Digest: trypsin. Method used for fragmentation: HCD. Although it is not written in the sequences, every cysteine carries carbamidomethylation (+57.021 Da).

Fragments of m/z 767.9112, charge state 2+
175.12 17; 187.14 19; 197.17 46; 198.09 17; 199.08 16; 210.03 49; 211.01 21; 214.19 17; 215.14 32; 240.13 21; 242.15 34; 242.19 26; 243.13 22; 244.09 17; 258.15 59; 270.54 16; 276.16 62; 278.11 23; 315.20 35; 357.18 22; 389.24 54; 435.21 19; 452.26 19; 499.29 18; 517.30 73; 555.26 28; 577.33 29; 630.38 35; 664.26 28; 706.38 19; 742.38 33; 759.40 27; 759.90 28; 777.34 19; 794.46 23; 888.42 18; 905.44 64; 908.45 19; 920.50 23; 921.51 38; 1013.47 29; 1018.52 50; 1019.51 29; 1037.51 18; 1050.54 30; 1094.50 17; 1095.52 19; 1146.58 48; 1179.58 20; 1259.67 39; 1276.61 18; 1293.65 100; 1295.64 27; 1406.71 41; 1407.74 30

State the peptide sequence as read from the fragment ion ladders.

Taking the precursor at m/z 767.9112 with its charge of 2+, we get a neutral mass of 1533.808 Da.

The y-ion series, read from the C-terminus, with a start of 19.018 (water plus a proton):
y2 276.16: +257.14 = possibly E + K, or R + T (order not shown)
y3 389.24: +113.08 = L/I
y4 517.30: +128.06 = Q
y5 630.38: +113.08 = L/I
y7 921.51: +291.13 = possibly Q + Y (order not shown)
y8 1050.54: +129.03 = E
y9 1179.58: +129.04 = E
y11 1406.71: +227.13 = possibly A + R, or L/I + N, or Q + V (order not shown)
Spacing between the final y ion and MH+: 128.11 = K

From the N-terminus, the b series, with one proton (1.007) as its origin:
b2 242.19: +241.18 = possibly K + L/I (order not shown)
b ion 742.38: +500.19 = a stretch of undetermined residues
b ion 905.44: +163.06 = Y
b ion 1018.52: +113.08 = L/I
b ion 1146.58: +128.06 = Q
b ion 1259.67: +113.09 = L/I
From the last b ion to the whole peptide (MH+ - H2O): 257.13 = possibly A + W, or E + K, or R + T (order not shown)

Across the two ladders, b 242.19 to the complement of y 1406.71: 113.08 = L/I
Across the two ladders, b 242.19 to the complement of y 1179.58: 114.05 = N
Across the two ladders, b 742.38 to the complement of y 921.51: 128.07 = Q

Putting the steps together: KLNEEQYLQL<gap 257.14>. This is not a full sequence. Any L could be I.

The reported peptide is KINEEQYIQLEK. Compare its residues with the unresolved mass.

257.14 Da is EK, whose residues add up to 257.138.
Its calculated mass is 1533.804 Da, and the precursor gives 1533.808.

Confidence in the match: secure, 99%
Identified fragments: 214.19 a2; 215.14 int LE-CO; 242.15 int IQ; 242.19 b2; 243.13 int LE; 244.09 int NE; 258.15 y2-H2O; 276.16 y2; 357.18 int INE; 389.24 y3; 452.26 y7-H2O(2+); 499.29 y4-H2O; 517.30 y4; 630.38 y5; 742.38 b6; 759.40 prec-NH3(2+); 759.90 prec-NH3(2+) isotope; 888.42 b7-NH3; 905.44 b7; 921.51 y7; 1018.52 b8; 1050.54 y8; 1146.58 b9; 1179.58 y9; 1259.67 b10; 1276.61 y10-NH3; 1293.65 y10; 1406.71 y11